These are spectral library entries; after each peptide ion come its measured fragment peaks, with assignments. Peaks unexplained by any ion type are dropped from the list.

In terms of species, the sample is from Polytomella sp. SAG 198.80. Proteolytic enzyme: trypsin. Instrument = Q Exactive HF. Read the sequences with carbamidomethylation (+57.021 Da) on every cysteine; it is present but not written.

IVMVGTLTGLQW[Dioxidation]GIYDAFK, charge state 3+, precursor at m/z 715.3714
143.117	24	int. GL-CO
171.112	8	int. GL
185.164	23	a2
213.159	22	b2
254.149	13	int. GTL-H2O
272.162	6	int. GTL
294.181	10	y2
350.134	9	int. YDA
365.218	16	y3
480.244	21	y4
583.326	11	b6-H2O
643.307	91	y5
756.392	26	y6
813.410	100	y7
1014.447	49	y8-NH3
1031.483	89	y8
1142.509	62	y9-NH3
1159.526	41	y9
Est. probability: 0.90